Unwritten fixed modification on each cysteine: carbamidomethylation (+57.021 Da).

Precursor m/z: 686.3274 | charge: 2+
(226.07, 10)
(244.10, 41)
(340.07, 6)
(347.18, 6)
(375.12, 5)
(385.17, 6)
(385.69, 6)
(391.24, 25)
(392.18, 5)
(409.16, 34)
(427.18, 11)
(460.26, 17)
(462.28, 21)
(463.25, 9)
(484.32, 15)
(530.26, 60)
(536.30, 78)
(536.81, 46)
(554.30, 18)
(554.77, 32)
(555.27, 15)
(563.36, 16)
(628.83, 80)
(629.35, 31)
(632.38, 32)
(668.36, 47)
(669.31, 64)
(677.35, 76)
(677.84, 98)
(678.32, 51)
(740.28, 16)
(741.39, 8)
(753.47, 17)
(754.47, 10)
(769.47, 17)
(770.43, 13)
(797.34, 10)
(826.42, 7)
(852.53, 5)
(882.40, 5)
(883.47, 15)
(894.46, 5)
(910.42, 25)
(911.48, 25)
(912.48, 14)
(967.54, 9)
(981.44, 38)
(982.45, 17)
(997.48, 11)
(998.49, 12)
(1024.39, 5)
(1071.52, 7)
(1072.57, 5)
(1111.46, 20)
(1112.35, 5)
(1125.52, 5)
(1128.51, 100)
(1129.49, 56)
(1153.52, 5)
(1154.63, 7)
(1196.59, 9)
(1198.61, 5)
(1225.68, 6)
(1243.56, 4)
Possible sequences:
- DMQNNHGIAFPK 0.99
Modifications: none
Theoretical neutral mass: 1370.6401 Da
Intensity explained: 46%
Cleavages seen: 11 of 11
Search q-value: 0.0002
Measured neutral mass: 1370.640 Da
Matched peaks: 226.07 = y2-H2O, 244.10 = y2, 347.18 = a3, 375.12 = b3, 385.69 = y7²⁺, 391.24 = y3, 392.18 = y3 iso1, 462.28 = y4, 463.25 = y4 iso1, 563.36 = y10²⁺, 628.83 = y11²⁺, 632.38 = y6, 677.35 = parent-H2O²⁺, 740.28 = b6, 741.39 = b6 iso1, 769.47 = y7, 797.34 = b7, 882.40 = a8, 883.47 = y8, 910.42 = b8, 981.44 = b9, 982.45 = b9 iso1, 997.48 = y9, 1111.46 = b10-NH3, 1112.35 = b10-NH3 iso1, 1125.52 = y10, 1128.51 = b10, 1129.49 = b10 iso1, 1225.68 = b11

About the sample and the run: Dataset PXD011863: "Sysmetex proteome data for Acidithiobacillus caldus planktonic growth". Species sampled: Acidithiobacillus caldus. Sample details: material: planktonic cells. The enzyme used for digestion was trypsin. Instrument: LTQ Orbitrap Elite. Fragment m/z values are accurate only to about 0.5.